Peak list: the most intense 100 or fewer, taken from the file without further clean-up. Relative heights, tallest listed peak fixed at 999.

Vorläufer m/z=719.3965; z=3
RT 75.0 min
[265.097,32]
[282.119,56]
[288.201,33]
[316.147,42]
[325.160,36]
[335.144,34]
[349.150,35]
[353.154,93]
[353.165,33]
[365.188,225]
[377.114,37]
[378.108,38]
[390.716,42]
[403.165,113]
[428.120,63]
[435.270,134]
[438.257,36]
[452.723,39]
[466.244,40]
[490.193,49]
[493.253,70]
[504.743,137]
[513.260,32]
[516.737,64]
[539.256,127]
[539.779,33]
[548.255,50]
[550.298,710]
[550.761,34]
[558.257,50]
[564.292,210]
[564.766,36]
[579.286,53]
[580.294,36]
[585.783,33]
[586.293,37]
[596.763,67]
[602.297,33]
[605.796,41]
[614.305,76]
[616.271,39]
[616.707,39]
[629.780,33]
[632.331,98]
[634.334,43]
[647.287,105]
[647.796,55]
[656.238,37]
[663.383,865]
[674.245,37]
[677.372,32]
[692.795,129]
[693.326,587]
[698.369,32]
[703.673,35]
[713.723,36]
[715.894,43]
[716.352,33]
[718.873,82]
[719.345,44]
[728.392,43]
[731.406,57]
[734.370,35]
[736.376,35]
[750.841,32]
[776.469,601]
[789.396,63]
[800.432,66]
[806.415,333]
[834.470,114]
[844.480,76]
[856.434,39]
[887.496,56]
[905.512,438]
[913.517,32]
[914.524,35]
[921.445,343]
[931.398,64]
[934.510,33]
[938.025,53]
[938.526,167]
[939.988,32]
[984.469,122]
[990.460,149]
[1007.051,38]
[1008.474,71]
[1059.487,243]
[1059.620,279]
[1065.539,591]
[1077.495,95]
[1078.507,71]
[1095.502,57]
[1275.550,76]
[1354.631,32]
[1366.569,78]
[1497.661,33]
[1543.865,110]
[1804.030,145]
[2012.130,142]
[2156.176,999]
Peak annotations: 834.470 [y7], 1059.620 [y9 +PK], 715.894 [y12++ +EEL], 1543.865 [y13 +I], 1804.030 [y15 +LF], 938.025 [y16++ +A], 2012.130 [y17 +H], 282.119 [b3 +SGH], 353.154 [b4 +A], 466.244 [b5 +L], 984.469 [b9], 335.144 [b4-H2O], 939.988 [b17-H2O++], 325.160 [a4], 713.723 [precursor-NH3+++], 2156.176 [precursor]
Likeliest peptide: SGHALFIEELPKFNAELIK (90%)
Modified residues: none
Monoisotopic mass: 2155.1677 Da
Share of listed intensity explained: 20%
Backbone bonds with an ion: 9 of 18
Species: Flavobacterium johnsoniae
Observed mass: 2155.168 Da
Order not fixed by the main ion series: S1-G2, P11-K12, F13-K19

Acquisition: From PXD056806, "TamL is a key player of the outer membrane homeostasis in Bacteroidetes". The sample originates from Flavobacterium johnsoniae. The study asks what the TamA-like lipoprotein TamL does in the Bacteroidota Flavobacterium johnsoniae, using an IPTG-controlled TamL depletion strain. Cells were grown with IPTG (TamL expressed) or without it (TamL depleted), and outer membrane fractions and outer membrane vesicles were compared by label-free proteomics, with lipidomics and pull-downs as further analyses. Recorded for this sample: medium: CYE medium. Protease for the digest: trypsin. MS/MS acquired on timsTOF Pro.